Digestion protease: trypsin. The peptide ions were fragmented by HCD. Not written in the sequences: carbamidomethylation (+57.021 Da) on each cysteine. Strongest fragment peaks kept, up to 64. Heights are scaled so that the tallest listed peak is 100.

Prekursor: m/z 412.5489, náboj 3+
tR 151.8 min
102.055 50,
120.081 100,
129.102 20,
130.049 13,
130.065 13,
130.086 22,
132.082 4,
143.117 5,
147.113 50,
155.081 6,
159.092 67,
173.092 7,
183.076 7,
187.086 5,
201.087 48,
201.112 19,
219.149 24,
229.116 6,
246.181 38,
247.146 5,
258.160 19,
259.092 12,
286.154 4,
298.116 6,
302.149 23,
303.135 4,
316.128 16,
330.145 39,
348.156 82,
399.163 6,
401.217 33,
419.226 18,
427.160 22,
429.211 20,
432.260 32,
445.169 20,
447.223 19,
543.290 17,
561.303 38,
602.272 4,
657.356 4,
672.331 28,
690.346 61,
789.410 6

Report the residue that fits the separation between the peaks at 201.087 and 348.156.
The residue mass of phenylalanine (F) is 147.068, which matches the gap of 147.069.

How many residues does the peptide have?
Residues: 10.

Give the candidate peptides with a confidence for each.
EAFVVEEWVK
Probability correct: 0.99

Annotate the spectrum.
imm F 120.081, b3+ 348.156, imm W 159.092, y5+ 690.346, y1+ 147.113, a1+ 102.055, b2+ 201.087, b3-H2O+ 330.145, y2+ 246.181, y4+ 561.303, y3+ 432.260, y5-H2O+ 672.331, internal FV-CO 219.149, internal EEW-H2O 427.160, y1-NH3+ 130.086, y1-H2O+ 129.102, internal EEW 445.169, b4-H2O+ 429.211, internal WV-CO 258.160, b4+ 447.223, a4+ 419.226, y4-H2O+ 543.290, internal EW 316.128, internal EE 259.092, a2+ 173.092, b2-H2O+ 183.076, internal VE 229.116, y6+ 789.410, internal EW-H2O 298.116, internal FV 247.146, internal WV 286.154

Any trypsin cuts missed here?
It has none.